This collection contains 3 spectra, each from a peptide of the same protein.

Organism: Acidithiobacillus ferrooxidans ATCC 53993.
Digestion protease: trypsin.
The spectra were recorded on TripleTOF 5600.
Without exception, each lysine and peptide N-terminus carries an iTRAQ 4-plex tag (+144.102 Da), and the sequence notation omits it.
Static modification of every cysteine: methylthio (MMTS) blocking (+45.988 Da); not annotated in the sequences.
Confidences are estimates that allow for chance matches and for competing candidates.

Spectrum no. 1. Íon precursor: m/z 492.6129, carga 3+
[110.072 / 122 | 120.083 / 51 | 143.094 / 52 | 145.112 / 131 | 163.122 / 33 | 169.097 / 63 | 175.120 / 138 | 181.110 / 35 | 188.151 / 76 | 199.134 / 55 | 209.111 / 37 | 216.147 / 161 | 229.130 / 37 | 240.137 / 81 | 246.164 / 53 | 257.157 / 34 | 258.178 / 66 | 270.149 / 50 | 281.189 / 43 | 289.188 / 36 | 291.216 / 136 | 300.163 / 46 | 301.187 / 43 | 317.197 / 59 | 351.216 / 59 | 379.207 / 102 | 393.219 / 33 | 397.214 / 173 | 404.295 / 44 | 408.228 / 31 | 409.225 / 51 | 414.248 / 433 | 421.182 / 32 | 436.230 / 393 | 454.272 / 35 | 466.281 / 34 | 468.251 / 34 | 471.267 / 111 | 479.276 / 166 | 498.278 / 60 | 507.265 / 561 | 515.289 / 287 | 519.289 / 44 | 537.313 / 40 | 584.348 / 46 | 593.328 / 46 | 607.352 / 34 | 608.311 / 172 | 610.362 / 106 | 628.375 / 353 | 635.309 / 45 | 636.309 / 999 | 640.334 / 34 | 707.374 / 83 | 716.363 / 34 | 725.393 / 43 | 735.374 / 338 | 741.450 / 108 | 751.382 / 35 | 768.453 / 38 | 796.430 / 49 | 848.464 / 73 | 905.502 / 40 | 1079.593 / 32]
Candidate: AYGAEVILTPAAR, very strong
Fragment annotation:
- internal-PA, 169.097
- y1, 175.120
- a1, 188.151
- b1, 216.147
- y2-NH3, 229.130
- y3-NH3, 300.163
- y3, 317.197
- a2, 351.216
- b2, 379.207
- y4-NH3, 397.214
- y4, 414.248
- b3, 436.230
- b4, 507.265
- y5, 515.289
- a5, 608.311
- y6-H2O, 610.362
- y6, 628.375
- b5, 636.309
- b6, 735.374
- y7, 741.450
- b7, 848.464

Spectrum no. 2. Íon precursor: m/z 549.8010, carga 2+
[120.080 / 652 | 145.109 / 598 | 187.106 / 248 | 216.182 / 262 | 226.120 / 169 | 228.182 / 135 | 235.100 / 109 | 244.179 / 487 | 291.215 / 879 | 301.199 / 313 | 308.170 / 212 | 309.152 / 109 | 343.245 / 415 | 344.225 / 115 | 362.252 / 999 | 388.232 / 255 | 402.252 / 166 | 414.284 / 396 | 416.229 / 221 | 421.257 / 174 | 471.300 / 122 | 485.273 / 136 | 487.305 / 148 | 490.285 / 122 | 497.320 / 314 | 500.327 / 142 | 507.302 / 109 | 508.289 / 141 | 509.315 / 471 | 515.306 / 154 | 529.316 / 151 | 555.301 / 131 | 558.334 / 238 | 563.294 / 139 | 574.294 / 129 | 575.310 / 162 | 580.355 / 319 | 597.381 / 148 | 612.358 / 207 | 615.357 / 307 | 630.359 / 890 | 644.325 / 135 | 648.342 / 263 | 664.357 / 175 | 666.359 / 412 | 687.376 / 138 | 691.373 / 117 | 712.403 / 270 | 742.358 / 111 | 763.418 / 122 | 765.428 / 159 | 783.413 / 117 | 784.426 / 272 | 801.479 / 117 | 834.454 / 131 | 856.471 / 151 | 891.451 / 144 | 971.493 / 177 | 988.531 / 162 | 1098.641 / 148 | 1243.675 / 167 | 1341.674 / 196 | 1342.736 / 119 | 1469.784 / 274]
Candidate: YLSTGVFPA, very strong
Fragment annotation:
- imm. F, 120.080
- whole tag, 145.109
- y2, 187.106
- b1, 308.170
- b2, 421.257
- b3, 508.289
- b5-H2O, 648.342
- b5, 666.359
- b6, 765.428

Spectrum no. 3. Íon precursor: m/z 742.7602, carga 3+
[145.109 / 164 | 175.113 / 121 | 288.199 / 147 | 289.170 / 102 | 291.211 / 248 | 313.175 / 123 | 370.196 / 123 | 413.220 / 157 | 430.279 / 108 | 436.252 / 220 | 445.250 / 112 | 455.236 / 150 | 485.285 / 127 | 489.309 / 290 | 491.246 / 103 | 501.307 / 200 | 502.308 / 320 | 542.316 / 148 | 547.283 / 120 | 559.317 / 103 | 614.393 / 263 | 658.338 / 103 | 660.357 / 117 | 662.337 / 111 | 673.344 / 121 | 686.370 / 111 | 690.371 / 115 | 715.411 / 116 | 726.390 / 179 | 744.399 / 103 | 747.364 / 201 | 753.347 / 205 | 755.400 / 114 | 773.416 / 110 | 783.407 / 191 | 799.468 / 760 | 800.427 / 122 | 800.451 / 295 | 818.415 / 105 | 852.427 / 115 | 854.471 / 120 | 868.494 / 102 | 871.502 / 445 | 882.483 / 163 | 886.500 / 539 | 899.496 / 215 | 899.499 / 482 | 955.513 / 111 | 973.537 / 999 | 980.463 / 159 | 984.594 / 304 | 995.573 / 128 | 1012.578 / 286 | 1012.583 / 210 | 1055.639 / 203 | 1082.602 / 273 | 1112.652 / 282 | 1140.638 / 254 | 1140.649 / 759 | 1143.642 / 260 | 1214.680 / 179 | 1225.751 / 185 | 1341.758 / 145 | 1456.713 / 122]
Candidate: LAREEGVLAGISSGGALAAAIR, very strong
Fragment annotation:
- whole tag, 145.109
- y2, 288.199
- y4, 430.279
- y5, 501.307
- b9++, 542.316
- y6, 614.393
- b5-NH3, 726.390
- b6-NH3, 783.407
- y9, 799.468
- b6, 800.427
- b17-H2O++, 854.471
- y10-H2O, 868.494
- a7, 871.502
- b7-NH3, 882.483
- y10, 886.500
- b7, 899.499
- y11-H2O, 955.513
- y11, 973.537
- a8, 984.594
- b8-NH3, 995.573
- b8, 1012.583
- a10, 1112.652
- b10, 1140.649
- y13, 1143.642
- y14, 1214.680

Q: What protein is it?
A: Cysteine synthase (cysM, A0A2W1K267).

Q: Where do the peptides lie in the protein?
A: AYGAEVILTPAAR (105-117), LAREEGVLAGISSGGALAAAIR (244-265), YLSTGVFPA (286-294).

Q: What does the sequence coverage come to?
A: covered=44; length=294 residues; coverage=15%